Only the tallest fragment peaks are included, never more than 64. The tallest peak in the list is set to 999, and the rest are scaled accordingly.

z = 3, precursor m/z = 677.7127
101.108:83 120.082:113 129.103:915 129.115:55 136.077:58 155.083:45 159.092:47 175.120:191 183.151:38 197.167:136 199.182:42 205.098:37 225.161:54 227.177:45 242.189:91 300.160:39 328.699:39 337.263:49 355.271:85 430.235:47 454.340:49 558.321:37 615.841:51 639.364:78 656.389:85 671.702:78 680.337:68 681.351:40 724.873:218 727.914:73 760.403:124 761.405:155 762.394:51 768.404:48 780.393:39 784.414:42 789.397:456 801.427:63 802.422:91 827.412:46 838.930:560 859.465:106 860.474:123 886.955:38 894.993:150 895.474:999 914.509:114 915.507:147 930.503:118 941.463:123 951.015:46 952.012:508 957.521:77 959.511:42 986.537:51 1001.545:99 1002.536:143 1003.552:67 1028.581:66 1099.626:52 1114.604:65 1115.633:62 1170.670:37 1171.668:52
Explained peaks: 175.120 [y1 +R], 656.389 [y5], 328.699 [y5^2], 615.841 [y10^2], 681.351 [y11^2 +M], 724.873 [y12^2 +S], 789.397 [y13^2 +E], 838.930 [y14^2 +V], 895.474 [y15^2 +L], 952.012 [y16^2 +L], 242.189 [b2 +KL], 355.271 [b3 +L], 454.340 [b4 +V], 915.507 [b8], 986.537 [b9 +A], 639.364 [y5-NH3], 768.404 [y6-NH3], 780.393 [y13-H2O^2], 886.955 [y15-NH3^2], 225.161 [b2-NH3], 337.263 [b3-H2O], 101.108 [a1], 671.702 [precursor-H2O^3], 199.182 [LL-CO internal], 227.177 [LL internal], 120.082 [immonium F], 129.115 [immonium R]
Leading candidate: KLLVESMNAFLEPIRDR
Est. probability: 99%
Modified residues: none; Formula: C90H151N25O26S; Calculated monoisotopic mass: 2030.0983 Da; Mass error: +8.8 ppm; Explained intensity: 54%; Cleavages seen: 11 of 16; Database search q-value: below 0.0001; Protein match: Tryptophan--tRNA ligase (trpS, A0A4P6HIJ7); Residues: 278-294; Stretches of unproven order: F10-E12, P13-D16
Looks chimeric with: KIGFEPELLAAVDEVNKR/3 at m/z 676.71, with 760.403 [y6], 859.465 [y7], 914.509 [b8], 930.503 [y8], 1001.545 [y9]

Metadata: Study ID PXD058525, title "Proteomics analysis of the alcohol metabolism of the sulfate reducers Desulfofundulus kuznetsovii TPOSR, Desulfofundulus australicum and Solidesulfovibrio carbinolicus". Experimental condition: material: cells; genotype: wild type; treatment: electron donor: ethanol; dose: 20 mM; medium: sulfate basal medium with cobalt and vitamin B12; time: mid-exponential phase. Digested with trypsin. Note that the data were acquired on Orbitrap Exploris 480 with HCD fragmentation.